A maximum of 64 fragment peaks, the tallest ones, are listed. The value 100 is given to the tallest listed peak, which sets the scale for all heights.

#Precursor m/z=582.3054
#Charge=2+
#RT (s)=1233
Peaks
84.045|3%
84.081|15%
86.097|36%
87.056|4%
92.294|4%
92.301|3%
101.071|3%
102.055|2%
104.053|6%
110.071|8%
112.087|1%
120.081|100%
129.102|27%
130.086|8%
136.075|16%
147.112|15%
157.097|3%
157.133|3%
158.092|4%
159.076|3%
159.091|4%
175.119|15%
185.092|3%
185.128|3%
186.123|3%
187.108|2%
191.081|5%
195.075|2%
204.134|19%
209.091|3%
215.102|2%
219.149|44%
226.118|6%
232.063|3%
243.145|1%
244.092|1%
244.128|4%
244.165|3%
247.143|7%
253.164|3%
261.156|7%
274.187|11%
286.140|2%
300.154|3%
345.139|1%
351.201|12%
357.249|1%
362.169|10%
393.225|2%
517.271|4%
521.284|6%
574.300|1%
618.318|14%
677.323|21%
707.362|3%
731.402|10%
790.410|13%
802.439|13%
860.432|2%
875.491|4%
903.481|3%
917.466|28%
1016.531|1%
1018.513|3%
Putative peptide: FVDALTNEVR
Reliability: 0.99
Other possibilities: none in contention
PTMs: none
Formula: C51H82N14O17
Precursor mass error: -1.7 ppm
Cleavages seen: 8 of 9
Precursor neutral mass: 1162.596 Da
Order taken from the database: N7-E8
Peak labels: 84.05 (immonium E-18) | 86.10 (immonium L/I) | 87.06 (immonium N) | 102.06 (immonium E) | 112.09 (immonium R-17) | 120.08 (immonium F) | 157.13 (internal AL-28) | 158.09 (y1-17) | 175.12 (y1) | 185.13 (internal AL) | 187.11 (internal VD-28) | 215.10 (internal VD) | 219.15 (a2) | 244.09 (internal NE) | 247.14 (b2) | 274.19 (y2) | 286.14 (internal VDA) | 300.15 (internal DAL) | 345.14 (internal TNE) | 362.17 (b3) | 517.27 (y4) | 618.32 (y5) | 731.40 (y6) | 802.44 (y7) | 917.47 (y8) | 1016.53 (y9)

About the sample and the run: The sample was digested using trypsin. These are HCD spectra.